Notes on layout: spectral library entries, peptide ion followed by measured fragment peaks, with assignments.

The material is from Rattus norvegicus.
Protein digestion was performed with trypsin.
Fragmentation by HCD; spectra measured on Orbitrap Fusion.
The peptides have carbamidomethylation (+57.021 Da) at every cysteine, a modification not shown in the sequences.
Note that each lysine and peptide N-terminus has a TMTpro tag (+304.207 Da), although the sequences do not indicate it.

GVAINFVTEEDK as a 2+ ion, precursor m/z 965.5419
mz:120.081 int:3 imm. F, mz:156.077 int:2,
mz:173.150 int:4, mz:173.498 int:12,
mz:173.503 int:6, mz:228.134 int:4 internal IN,
mz:230.170 int:35, mz:232.177 int:9,
mz:233.180 int:13, mz:234.124 int:3,
mz:299.171 int:3 internal AIN, mz:305.214 int:33 cleaved tag,
mz:334.241 int:4 a1, mz:361.187 int:5 internal NFV,
mz:362.236 int:52 b1, mz:375.203 int:3 internal INF,
mz:388.288 int:14, mz:432.224 int:3,
mz:433.309 int:29 a2, mz:440.213 int:5,
mz:446.240 int:4 internal AINF, mz:450.316 int:2,
mz:451.320 int:78 y1, mz:460.302 int:3,
mz:461.304 int:76 b2, mz:504.346 int:10 a3,
mz:531.339 int:3, mz:532.341 int:100 b3,
mz:566.346 int:24 y2, mz:617.430 int:14 a4,
mz:645.425 int:50 b4, mz:677.379 int:4 y3-18,
mz:695.389 int:23 y3, mz:696.315 int:3,
mz:731.472 int:6 a5, mz:759.468 int:48 b5,
mz:806.420 int:4 y4-18, mz:824.432 int:19 y4,
mz:878.541 int:15 a6, mz:906.536 int:48 b6,
mz:907.470 int:3 y5-18, mz:925.479 int:38 y5,
mz:957.032 int:5 precursor-17^2, mz:977.608 int:6 a7,
mz:1005.605 int:29 b7, mz:1024.547 int:19 y6,
mz:1088.640 int:3 b8-18, mz:1106.652 int:8 b8,
mz:1171.615 int:13 y7, mz:1217.688 int:2 b9-18,
mz:1235.695 int:5 b9, mz:1285.658 int:15 y8,
mz:1364.736 int:5 b10, mz:1398.744 int:5 y9,
mz:1469.777 int:8 y10, mz:1479.762 int:10 b11,
mz:1625.870 int:2, mz:1754.943 int:2,
mz:1757.930 int:3, mz:1768.940 int:5,
mz:1769.942 int:12, mz:1772.950 int:7,
mz:1774.957 int:12, mz:1775.959 int:15
Assignment confidence: confident

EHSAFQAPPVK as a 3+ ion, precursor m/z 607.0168
mz:120.081 int:18 imm. F, mz:136.076 int:8,
mz:141.102 int:6, mz:169.134 int:17,
mz:173.500 int:22, mz:175.119 int:17,
mz:230.170 int:19, mz:232.177 int:4,
mz:233.180 int:10, mz:272.164 int:7,
mz:272.172 int:6, mz:276.134 int:5 internal FQ,
mz:286.161 int:38 b2^2, mz:305.214 int:29 cleaved tag,
mz:314.672 int:5, mz:315.680 int:11,
mz:320.672 int:54 b3-18^2, mz:322.241 int:5,
mz:323.225 int:18, mz:324.224 int:34 y3^2,
mz:329.678 int:63 b3^2, mz:342.193 int:6,
mz:351.199 int:10, mz:356.191 int:69 b4-18^2,
mz:365.196 int:62 b4^2, mz:372.750 int:58 y4^2,
mz:388.288 int:8, mz:390.303 int:8,
mz:392.247 int:6, mz:415.727 int:5,
mz:418.298 int:22, mz:419.258 int:7,
mz:420.241 int:6, mz:424.733 int:16,
mz:434.257 int:35 b1, mz:438.730 int:13 b5^2,
mz:441.220 int:21, mz:442.273 int:6,
mz:447.244 int:18, mz:451.320 int:100 y1,
mz:488.761 int:6, mz:502.759 int:19 b6^2,
mz:538.352 int:6, mz:543.321 int:8 a2,
mz:550.388 int:27 y2, mz:550.839 int:12,
mz:566.325 int:8, mz:571.316 int:19 b2,
mz:580.361 int:4, mz:630.352 int:5 a3,
mz:647.441 int:62 y3, mz:658.347 int:20 b3,
mz:701.390 int:6 a4, mz:710.400 int:6,
mz:711.372 int:5 b4-18, mz:729.385 int:20 b4,
mz:744.493 int:59 y4, mz:745.405 int:10,
mz:815.532 int:5 y5, mz:824.442 int:5,
mz:848.459 int:8 a5, mz:859.490 int:6,
mz:876.452 int:16 b5, mz:1004.511 int:11 b6
Assignment confidence: confident

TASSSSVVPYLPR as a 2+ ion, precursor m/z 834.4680
mz:158.092 int:14 y1-17, mz:159.092 int:14,
mz:173.497 int:22, mz:173.502 int:30,
mz:175.119 int:41 y1, mz:197.128 int:13,
mz:226.118 int:12, mz:230.170 int:70,
mz:232.177 int:13, mz:233.128 int:13,
mz:233.180 int:30, mz:255.145 int:44 y2-17,
mz:261.123 int:23, mz:272.171 int:43 y2,
mz:305.214 int:69 cleaved tag, mz:314.672 int:18,
mz:342.176 int:13, mz:348.256 int:18,
mz:357.140 int:9, mz:362.235 int:14,
mz:368.229 int:13 y3-17, mz:374.207 int:15 internal PYL,
mz:376.251 int:57, mz:378.266 int:12 a1,
mz:388.288 int:18, mz:395.206 int:12,
mz:398.717 int:14, mz:404.212 int:9,
mz:404.282 int:15, mz:406.262 int:50 b1,
mz:418.298 int:24, mz:430.240 int:100,
mz:451.319 int:50, mz:453.745 int:15,
mz:477.299 int:15 b2, mz:512.285 int:10,
mz:564.330 int:10 b3, mz:572.372 int:15,
mz:628.339 int:24 y5-17, mz:628.373 int:10,
mz:642.319 int:53, mz:645.371 int:47 y5,
mz:651.361 int:10 b4, mz:727.405 int:10,
mz:744.438 int:11 y6, mz:807.417 int:11 b6-18,
mz:825.425 int:22 b6, mz:825.462 int:10 precursor-18^2,
mz:843.507 int:9 y7, mz:887.435 int:10,
mz:906.483 int:12 b7-18, mz:924.495 int:27 b7,
mz:1023.562 int:38 b8, mz:1104.600 int:17 y10,
mz:1191.636 int:18 y11, mz:1262.672 int:29 y12,
mz:1363.714 int:11, mz:1438.762 int:15,
mz:1494.789 int:10, mz:1506.788 int:34,
mz:1507.790 int:69, mz:1509.797 int:62,
mz:1510.799 int:74, mz:1511.803 int:93
Assignment confidence: confident